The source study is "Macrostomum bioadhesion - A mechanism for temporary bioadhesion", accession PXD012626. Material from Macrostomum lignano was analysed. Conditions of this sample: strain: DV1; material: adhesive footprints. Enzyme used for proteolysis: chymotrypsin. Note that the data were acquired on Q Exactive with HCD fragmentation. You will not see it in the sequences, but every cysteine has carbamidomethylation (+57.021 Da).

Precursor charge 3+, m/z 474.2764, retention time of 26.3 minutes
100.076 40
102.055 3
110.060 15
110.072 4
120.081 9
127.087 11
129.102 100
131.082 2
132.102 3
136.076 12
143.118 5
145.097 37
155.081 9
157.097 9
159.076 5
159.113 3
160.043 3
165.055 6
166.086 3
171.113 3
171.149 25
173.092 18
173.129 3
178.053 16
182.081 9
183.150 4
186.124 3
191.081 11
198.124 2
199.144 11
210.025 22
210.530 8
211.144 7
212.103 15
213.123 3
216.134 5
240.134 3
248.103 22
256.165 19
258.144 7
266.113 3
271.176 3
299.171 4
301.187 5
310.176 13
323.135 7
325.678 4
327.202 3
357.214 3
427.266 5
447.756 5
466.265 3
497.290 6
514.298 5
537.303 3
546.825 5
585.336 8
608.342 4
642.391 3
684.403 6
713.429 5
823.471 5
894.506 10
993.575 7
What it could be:
#1 ATGVVVASKAAGVKY, probability 99%
Chemical formula: C64H109N17O19; Theoretical neutral mass: 1419.8086 Da; Error: -0.8 ppm; Matched intensity: 32%; Bonds covered: 10 of 14; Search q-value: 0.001; Precursor neutral mass: 1419.807 Da; Stretches of unproven order: A1-T2, G3-V4, S8-K9, G12-V13
Peak assignments: 145.097 is a2+; 256.165 is int GVV; 173.092 is b2+; 212.103 is b3-H2O+; 310.176 is y2+; 136.076 is imm. Y; 894.506 is y9+; 182.081 is y1+; 155.081 is b2-H2O+; 258.144 is int TGV; 993.575 is y10+; 497.290 is y10++; 823.471 is y8+; 447.756 is y9++; 546.825 is y11++; 608.342 is y6+; 299.171 is int AAGV; 271.176 is int KAA; 537.303 is y5+; 466.265 is y4+; 357.214 is int TGVV; 240.134 is int TGV-H2O